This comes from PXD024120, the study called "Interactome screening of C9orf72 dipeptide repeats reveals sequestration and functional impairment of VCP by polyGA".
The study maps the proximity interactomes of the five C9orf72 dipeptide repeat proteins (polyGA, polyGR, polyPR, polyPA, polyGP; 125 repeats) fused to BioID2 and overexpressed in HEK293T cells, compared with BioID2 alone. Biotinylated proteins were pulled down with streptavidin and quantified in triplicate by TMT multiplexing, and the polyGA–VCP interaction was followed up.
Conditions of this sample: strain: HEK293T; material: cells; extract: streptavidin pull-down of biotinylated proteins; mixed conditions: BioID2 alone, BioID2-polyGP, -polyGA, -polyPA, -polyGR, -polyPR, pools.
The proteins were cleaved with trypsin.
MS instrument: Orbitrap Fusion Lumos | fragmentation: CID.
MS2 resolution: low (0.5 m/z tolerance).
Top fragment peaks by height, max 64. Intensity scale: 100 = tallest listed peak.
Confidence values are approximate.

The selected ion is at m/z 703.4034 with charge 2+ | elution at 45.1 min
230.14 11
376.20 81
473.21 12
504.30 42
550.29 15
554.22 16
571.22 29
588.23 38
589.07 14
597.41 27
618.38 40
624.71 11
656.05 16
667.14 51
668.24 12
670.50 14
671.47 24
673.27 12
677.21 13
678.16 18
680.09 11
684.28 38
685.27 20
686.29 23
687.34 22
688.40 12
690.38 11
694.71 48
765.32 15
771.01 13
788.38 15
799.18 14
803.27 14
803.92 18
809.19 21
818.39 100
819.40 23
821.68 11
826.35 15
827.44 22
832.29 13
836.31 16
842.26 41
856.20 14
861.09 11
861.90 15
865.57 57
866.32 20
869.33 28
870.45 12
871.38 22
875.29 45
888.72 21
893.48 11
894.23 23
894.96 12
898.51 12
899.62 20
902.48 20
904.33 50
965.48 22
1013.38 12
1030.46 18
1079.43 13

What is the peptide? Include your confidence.
VLNNFISNQK(+229.16) (confidence 99%)

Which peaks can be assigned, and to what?
376.20 → y1
504.30 → y2
571.22 → b5-NH3
588.23 → b5
589.07 → b5 13C
597.41 → y8++
618.38 → y3
684.28 → b6-NH3
685.27 → b6-NH3 13C
694.71 → precursor-H2O++
788.38 → b7
818.39 → y5
819.40 → y5 13C
902.48 → b8
965.48 → y6
1030.46 → b9
1079.43 → y7

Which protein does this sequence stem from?
Proliferation marker protein Ki-67 (MKI67, P46013), residues 736 to 745.

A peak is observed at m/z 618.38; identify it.
Assignment for m/z 618.38: y3, i.e. the last 3 residues (NQK), charge 1+.

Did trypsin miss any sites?
No missed sites.